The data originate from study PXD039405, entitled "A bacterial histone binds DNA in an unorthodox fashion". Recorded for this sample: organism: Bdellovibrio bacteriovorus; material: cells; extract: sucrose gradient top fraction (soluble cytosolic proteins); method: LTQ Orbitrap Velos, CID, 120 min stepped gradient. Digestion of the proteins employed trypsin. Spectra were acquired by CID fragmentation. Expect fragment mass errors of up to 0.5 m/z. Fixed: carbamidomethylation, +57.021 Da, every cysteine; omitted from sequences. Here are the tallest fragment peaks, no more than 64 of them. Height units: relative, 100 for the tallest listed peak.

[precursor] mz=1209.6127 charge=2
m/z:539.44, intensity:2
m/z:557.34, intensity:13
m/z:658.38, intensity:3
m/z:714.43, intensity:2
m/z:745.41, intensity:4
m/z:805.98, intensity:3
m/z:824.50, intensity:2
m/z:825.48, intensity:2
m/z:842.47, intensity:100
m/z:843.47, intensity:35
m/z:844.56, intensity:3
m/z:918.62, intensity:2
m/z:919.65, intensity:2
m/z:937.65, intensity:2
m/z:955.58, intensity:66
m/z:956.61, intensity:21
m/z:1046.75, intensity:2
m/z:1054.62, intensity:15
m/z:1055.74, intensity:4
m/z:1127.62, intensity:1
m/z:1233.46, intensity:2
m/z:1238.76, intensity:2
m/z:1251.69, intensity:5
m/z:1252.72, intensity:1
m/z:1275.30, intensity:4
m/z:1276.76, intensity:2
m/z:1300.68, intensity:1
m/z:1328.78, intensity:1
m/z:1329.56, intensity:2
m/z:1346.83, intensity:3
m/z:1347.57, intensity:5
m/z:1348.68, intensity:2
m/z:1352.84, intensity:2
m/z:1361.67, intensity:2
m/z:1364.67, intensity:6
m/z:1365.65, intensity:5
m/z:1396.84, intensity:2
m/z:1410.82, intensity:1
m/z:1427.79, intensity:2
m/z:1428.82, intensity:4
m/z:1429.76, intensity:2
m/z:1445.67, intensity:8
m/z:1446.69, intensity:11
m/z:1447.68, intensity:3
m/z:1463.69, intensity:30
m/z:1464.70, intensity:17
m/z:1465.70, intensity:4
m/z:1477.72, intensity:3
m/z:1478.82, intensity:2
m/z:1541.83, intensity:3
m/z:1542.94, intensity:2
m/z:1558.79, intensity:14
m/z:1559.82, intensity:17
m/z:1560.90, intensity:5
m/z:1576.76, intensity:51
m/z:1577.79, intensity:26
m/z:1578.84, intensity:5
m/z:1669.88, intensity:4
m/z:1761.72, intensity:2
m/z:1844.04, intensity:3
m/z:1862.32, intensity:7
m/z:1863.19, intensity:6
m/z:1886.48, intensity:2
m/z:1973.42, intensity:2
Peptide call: YLAVSSQSDDNALVLPSTPGQQK [0.99]
Chemical formula: C104H168N28O38; Calculated monoisotopic mass: 2417.2074 Da; Share of listed intensity explained: 86%; Cleavages seen: 8 of 22; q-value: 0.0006; Neutral mass: 2417.211 Da
Fragment annotation: 557.34 [y5] | 658.38 [y6] | 745.41 [y7] | 824.50 [y8-18] | 825.48 [y8-17] | 842.47 [y8] | 843.47 [y8 iso1] | 937.65 [y9-18] | 955.58 [y9] | 956.61 [y9 iso1] | 1054.62 [y10] | 1055.74 [y10 iso1] | 1233.46 [b12-18] | 1251.69 [b12] | 1252.72 [b12 iso1] | 1347.57 [b13-17] | 1348.68 [b13-17 iso1] | 1364.67 [b13] | 1365.65 [b13 iso1] | 1445.67 [b14-18] | 1446.69 [b14-17] | 1447.68 [b14-17 iso1] | 1463.69 [b14] | 1464.70 [b14 iso1] | 1558.79 [b15-18] | 1559.82 [b15-17] | 1560.90 [b15-17 iso1] | 1576.76 [b15] | 1577.79 [b15 iso1] | 1669.88 [y16] | 1844.04 [b18-18]